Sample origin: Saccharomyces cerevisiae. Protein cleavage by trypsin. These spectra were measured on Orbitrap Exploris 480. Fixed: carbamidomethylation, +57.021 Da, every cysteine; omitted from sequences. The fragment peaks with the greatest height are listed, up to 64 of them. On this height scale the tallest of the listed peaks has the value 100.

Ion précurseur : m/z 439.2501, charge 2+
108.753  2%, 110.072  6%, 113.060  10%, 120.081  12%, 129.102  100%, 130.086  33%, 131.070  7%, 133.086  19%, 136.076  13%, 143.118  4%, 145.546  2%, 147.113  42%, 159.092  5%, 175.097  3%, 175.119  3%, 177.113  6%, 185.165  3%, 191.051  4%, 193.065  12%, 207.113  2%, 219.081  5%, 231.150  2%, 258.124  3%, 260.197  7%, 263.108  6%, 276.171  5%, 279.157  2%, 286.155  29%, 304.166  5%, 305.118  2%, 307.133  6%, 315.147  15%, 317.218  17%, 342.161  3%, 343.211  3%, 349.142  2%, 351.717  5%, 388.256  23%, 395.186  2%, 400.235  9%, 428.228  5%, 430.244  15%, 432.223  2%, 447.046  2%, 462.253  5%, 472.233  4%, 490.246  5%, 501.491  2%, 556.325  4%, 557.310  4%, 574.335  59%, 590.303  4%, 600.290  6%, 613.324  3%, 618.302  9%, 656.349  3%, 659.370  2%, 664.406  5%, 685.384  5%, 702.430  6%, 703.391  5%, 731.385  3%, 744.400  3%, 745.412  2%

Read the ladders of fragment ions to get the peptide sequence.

In neutral form, the 2+ precursor at m/z 439.2501 has a mass of 876.486 Da.

y ions, from the C-terminus, starting at water plus a proton (19.018):
y1 147.113: +128.095 = K
y2 260.197: +113.084 = L/I
y3 317.218: +57.021 = G
y4 388.256: +71.038 = A
y5 574.335: +186.079 = W
y6 702.430: +128.095 = K
What remains between the final y ion and the whole peptide (MH+)? 175.06 = F with the terminal +27.99

b series | from N-terminus | start H+ (1.007):
b2 304.166: +303.159 = a gap (could be F + R, in either order)
b3 490.246: +186.080 = W
b(n) 618.302: +128.056 = a gap (could be Q, or A + G, in either order)
b(n) 731.385: +113.083 = L/I
Taking water and the last b ion from MH+ leaves 128.10 = K

The peptide in the match is [+27.9949]-FKWAGIK, at 876.486 Da by calculation. The ladders do not distinguish L from I.

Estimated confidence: 90%
Ions assigned:
- 120.081: Imm-F
- 129.102: y(1)-H2O+
- 130.086: y(1)-NH3+
- 147.113: y(1)+
- 159.092: Imm-W
- 258.124: int. WA
- 260.197: y(2)+
- 276.171: a(2)+
- 279.157: y(5)-NH3++
- 286.155: b(2)-H2O+
- 304.166: b(2)+
- 315.147: int. WAG
- 317.218: y(3)+
- 351.717: y(6)++
- 388.256: y(4)+
- 428.228: int. WAGI
- 430.244: prec-H2O++
- 462.253: a(3)+
- 472.233: b(3)-H2O+
- 490.246: b(3)+
- 557.310: y(5)-NH3+
- 574.335: y(5)+
- 600.290: b(5)-H2O+
- 618.302: b(5)+
- 702.430: y(6)+
- 703.391: a(6)+
- 731.385: b(6)+